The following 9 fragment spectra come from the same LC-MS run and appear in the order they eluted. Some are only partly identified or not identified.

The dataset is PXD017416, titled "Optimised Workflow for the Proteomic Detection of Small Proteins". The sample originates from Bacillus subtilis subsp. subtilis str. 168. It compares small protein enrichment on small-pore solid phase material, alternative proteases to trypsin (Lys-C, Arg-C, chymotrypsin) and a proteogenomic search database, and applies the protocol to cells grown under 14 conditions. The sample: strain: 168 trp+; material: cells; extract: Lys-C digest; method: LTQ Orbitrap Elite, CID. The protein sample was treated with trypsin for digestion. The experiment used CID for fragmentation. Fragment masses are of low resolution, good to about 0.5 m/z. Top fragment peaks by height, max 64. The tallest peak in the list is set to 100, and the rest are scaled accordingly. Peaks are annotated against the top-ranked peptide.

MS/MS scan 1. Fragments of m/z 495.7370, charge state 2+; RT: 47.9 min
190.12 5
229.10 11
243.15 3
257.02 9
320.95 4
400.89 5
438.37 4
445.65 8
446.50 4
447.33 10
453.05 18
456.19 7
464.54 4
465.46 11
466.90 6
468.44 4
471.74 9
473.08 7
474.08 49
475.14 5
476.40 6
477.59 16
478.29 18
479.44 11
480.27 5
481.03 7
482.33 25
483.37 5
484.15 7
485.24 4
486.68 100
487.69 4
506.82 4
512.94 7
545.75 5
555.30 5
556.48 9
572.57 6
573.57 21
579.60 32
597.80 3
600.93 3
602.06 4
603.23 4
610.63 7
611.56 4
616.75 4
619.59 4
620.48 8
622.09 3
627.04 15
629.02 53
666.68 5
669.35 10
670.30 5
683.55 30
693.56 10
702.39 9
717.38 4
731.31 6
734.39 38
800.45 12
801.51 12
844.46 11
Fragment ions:
- 620.48: y5
- 734.39: y6 +N
- 257.02: b3 +[Carbamyl]-GGV
- 731.31: b7
- 844.46: b8 +I
- 243.15: y2-NH3
- 717.38: y6-NH3
- 229.10: a3
- 486.68: precursor-H2O^2
Proposed peptide: [Carbamyl]-GGVNDNMIK
How sure: 0.85
Alternatives: none of these, 0.15
Backbone bonds with an ion: 4 of 8
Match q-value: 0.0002

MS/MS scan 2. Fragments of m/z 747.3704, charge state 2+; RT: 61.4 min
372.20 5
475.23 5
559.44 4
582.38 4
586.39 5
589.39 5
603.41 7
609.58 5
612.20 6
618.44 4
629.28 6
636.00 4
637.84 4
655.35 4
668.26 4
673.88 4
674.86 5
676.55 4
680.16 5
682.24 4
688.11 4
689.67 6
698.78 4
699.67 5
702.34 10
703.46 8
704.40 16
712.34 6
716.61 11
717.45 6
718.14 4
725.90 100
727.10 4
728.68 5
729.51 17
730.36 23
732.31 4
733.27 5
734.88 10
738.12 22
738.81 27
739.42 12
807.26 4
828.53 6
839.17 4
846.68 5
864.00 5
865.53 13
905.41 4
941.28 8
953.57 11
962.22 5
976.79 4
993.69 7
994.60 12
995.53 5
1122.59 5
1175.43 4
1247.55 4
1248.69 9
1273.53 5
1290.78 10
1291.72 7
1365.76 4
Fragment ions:
- 475.23: y4
- 603.41: y5 +Q
- 702.34: y6 +V
- 865.53: y7 +Y
- 994.60: y8 +E
- 1122.59: y9 +Q
- 618.44: y10^2 +L
- 372.20: b3 +[Carbamyl]-SQL
- 629.28: b5 +QE
- 1290.78: b10
- 586.39: y5-NH3
- 612.20: b5-NH3
- 995.53: y8 13C
- 1291.72: b10 13C
Proposed peptide: [Carbamyl]-SQLQEYVQRDGK
How sure: 0.85
Alternatives: none of these, 0.15
Backbone bonds with an ion: 8 of 11
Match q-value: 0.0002

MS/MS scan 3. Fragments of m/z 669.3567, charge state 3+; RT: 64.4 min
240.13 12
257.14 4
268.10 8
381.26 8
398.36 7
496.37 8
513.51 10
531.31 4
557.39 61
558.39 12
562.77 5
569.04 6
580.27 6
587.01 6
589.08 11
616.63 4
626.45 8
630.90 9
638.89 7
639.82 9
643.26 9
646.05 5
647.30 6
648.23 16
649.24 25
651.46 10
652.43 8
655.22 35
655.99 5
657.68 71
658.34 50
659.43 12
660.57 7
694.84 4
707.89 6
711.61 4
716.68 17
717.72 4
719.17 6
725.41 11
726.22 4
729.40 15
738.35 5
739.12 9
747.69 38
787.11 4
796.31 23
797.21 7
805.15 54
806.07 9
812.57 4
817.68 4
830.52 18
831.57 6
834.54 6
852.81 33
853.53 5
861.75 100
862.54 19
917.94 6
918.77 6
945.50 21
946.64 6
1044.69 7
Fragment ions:
- 557.39: y5
- 658.34: y6 +T
- 729.40: y7 +A
- 830.52: y8 +T
- 945.50: y9 +D
- 587.01: y11^2 +KV
- 719.17: y13^2 +TY
- 747.69: y14^2 +G
- 805.15: y15^2 +D
- 861.75: y16^2 +L
- 917.94: y17^2 +L
- 398.36: b3 +[Carbamyl]-KLL
- 834.54: b7
- 589.08: b10^2 +KVD
- 639.82: b11^2 +T
- 725.41: b13^2 +AT
- 812.57: y8-H2O
- 381.26: b3-NH3
- 496.37: b4-NH3
- 558.39: y5 13C
- 659.43: y6 13C
- 831.57: y8 13C
- 946.64: y9 13C
Proposed peptide: [Carbamyl]-KLLDGTYKVDTATPANQK
How sure: 0.60
Alternatives: K[Carbamyl]LLDGTYKVDTATPANQK, 0.30

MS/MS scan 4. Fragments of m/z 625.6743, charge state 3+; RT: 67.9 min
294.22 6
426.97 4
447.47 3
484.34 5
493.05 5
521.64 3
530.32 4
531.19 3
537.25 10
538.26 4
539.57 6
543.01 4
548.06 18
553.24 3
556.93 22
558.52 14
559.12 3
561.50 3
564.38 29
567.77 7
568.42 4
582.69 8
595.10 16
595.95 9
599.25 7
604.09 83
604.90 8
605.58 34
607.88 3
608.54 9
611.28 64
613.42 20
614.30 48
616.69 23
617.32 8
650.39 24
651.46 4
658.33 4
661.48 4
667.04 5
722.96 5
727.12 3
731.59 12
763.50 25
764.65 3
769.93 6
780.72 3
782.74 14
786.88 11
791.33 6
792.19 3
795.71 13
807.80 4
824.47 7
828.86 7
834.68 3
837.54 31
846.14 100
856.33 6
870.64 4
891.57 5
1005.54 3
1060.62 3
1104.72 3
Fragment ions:
- 294.22: y2 +FK
- 537.25: y4 +NE
- 650.39: y5 +I
- 763.50: y6 +L
- 891.57: y7 +Q
- 1005.54: y8 +N
- 667.04: y10^2 +RK[Carbamyl]
- 731.59: y11^2 +E
- 795.71: y12^2 +Q
- 846.14: y13^2 +T
- 564.38: y13^3
- 870.64: b7
- 556.93: b9^2 +NQ
- 613.42: b10^2 +L
- 727.12: b12^2 +IN
- 548.06: b9-H2O^2
- 782.74: b13-H2O^2
- 538.26: y4 13C
- 651.46: y5 13C
- 764.65: y6 13C
Proposed peptide: AITQERK[Carbamyl]NQLINEFK
How sure: 0.80
Alternatives: none of these, 0.20

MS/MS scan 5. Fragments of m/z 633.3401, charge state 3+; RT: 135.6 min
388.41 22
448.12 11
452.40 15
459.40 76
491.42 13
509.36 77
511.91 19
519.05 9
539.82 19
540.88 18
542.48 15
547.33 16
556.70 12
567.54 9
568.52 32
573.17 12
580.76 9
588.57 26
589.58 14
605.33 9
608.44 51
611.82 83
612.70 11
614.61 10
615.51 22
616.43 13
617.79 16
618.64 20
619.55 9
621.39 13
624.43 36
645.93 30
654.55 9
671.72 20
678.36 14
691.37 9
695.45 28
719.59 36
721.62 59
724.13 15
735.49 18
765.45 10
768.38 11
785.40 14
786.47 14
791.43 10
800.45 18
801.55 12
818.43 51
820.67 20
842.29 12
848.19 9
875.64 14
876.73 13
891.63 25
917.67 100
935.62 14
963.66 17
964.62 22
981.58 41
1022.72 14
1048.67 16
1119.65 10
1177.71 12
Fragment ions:
- 452.40: y4
- 509.36: y5 +G
- 608.44: y6 +V
- 721.62: y7 +L
- 820.67: y8 +V
- 917.67: y9 +P
- 459.40: y9^2
- 614.61: y11^2 +FY
- 842.29: y15^2
- 542.48: b5
- 818.43: b7 +EF
- 981.58: b8 +Y
- 539.82: b9^2 +P
- 1177.71: b10 +V
- 645.93: b11^2 +L
- 695.45: b12^2 +V
- 724.13: b13^2 +G
- 491.42: b8^2 or y5-H2O
Proposed peptide: [Carbamidomethyl]-GTLNVEFYPVLVGSAFK
How sure: 0.45
Alternatives: none of these, 0.55

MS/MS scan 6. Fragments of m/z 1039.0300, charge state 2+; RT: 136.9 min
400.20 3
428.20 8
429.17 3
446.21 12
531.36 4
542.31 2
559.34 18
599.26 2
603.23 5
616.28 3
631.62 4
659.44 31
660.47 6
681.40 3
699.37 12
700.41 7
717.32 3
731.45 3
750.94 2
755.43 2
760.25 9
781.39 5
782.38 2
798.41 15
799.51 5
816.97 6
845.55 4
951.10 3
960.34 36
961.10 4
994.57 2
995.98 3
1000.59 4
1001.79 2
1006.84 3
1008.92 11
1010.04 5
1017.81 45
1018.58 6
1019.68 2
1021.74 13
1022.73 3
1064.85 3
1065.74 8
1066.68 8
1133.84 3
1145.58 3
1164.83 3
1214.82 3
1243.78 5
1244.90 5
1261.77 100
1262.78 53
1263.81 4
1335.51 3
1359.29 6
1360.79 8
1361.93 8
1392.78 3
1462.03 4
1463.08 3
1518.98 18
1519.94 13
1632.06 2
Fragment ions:
- 659.44: y5
- 845.55: y7 +AD
- 1065.74: y9 +GY
- 1164.83: y10 +V
- 1261.77: y11 +P
- 631.62: y11^2
- 1360.79: y12 +V
- 731.45: y13^2 +T
- 1518.98: y14 +G
- 760.25: y14^2
- 1632.06: y15 +I
- 960.34: y17^2 +TW
- 446.21: b3 +[Carbamyl]-DTW
- 559.34: b4 +I
- 616.28: b5 +G
- 717.32: b6 +T
- 1243.78: y11-H2O
- 428.20: b3-H2O
- 542.31: b4-NH3
- 699.37: b6-H2O
- 798.41: b7-H2O
- 994.57: b9-H2O
- 531.36: a4
- 429.17: b3-H2O 13C
- 660.47: y5 13C
- 799.51: b7-H2O 13C
- 1262.78: y11 13C
- 1361.93: y12 13C
- 1519.94: y14 13C
Proposed peptide: [Carbamyl]-DTWIGTVPVGYADGWLRK
How sure: 0.75
Alternatives: none of these, 0.25

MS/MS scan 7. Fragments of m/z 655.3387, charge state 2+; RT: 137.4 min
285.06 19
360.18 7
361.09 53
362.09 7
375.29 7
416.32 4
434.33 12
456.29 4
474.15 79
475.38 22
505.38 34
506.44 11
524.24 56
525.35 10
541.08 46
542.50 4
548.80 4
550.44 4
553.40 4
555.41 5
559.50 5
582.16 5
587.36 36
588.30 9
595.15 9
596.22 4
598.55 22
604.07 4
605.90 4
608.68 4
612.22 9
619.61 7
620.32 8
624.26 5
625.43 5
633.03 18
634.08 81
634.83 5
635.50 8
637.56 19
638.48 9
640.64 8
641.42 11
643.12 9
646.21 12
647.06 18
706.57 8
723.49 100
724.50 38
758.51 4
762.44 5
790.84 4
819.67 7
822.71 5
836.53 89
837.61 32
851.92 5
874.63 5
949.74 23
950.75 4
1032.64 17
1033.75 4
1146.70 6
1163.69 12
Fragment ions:
- 434.33: y3 +RMK
- 505.38: y4 +A
- 723.49: y6 +AF
- 836.53: y7 +L
- 949.74: y8 +L
- 541.08: y9^2 +M
- 598.55: y10^2 +D
- 361.09: b3 +[Carbamyl]-ADM
- 474.15: b4 +L
- 587.36: b5 +L
- 1032.64: b9
- 1163.69: b10 +M
- 416.32: y3-H2O
- 635.50: y5-NH3
- 456.29: b4-H2O
- 1146.70: b10-NH3
- 646.21: precursor-H2O^2
- 362.09: b3 13C
- 506.44: y4 13C
- 588.30: b5 13C
- 724.50: y6 13C
- 837.61: y7 13C
- 950.75: y8 13C
- 1033.75: b9 13C
Proposed peptide: [Carbamyl]-ADMLLAFARMK
How sure: 0.90
Backbone bonds with an ion: 9 of 10
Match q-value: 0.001

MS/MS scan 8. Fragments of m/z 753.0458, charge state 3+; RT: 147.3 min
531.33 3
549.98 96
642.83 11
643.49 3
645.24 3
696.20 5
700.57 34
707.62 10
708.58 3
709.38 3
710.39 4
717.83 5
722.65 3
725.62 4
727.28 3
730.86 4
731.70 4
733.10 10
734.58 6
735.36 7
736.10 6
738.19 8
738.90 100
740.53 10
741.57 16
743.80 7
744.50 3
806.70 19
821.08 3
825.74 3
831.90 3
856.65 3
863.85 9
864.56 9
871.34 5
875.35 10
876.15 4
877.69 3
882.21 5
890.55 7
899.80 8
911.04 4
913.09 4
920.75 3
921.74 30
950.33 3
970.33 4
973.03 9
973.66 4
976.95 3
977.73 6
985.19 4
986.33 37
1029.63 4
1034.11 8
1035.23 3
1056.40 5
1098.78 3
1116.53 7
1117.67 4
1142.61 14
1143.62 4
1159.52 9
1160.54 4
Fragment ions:
- 1098.78: y11
- 549.98: y11^2
- 642.83: y13^2 +AD
- 707.62: y14^2 +E
- 806.70: y16^2 +VV
- 863.85: y17^2 +D
- 921.74: y18^2 +D
- 986.33: y19^2 +E
- 700.57: y20^3 +K
- 531.33: b4
- 1159.52: b10
- 1160.54: b10 13C
Proposed peptide: [Carbamyl]-DKEDDVVEADIRGVVEAVAGK
How sure: 0.80
Alternatives: none of these, 0.20

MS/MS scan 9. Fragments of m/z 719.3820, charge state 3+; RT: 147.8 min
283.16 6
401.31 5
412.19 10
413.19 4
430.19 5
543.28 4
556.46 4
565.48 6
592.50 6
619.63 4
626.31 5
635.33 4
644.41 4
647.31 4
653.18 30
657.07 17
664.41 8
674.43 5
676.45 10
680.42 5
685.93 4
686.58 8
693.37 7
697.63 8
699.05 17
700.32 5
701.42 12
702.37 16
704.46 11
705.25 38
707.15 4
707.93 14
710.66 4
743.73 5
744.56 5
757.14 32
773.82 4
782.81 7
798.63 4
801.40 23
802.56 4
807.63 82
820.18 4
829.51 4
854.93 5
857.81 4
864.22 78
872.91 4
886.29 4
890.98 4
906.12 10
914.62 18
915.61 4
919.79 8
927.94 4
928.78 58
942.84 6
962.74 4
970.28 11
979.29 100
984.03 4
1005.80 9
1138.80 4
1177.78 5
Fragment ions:
- 664.41: y6
- 801.40: y7 +H
- 914.62: y8 +L
- 592.50: y10^2 +RL
- 657.07: y11^2 +E
- 757.14: y13^2 +AE
- 807.63: y14^2 +T
- 864.22: y15^2 +L
- 928.78: y16^2 +E
- 979.29: y17^2 +T
- 653.18: y17^3
- 430.19: b4
- 543.28: b5 +L
- 644.41: b6 +T
- 565.48: b10^2
- 1005.80: b18^2
- 970.28: y17-H2O^2
- 283.16: b3-H2O
- 412.19: b4-H2O
- 626.31: b6-H2O
- 802.56: y7 13C
- 915.61: y8 13C
Proposed peptide: [Carbamyl]-GVTELTAEERLLHAIFGEK
How sure: 0.80
Alternatives: none of these, 0.20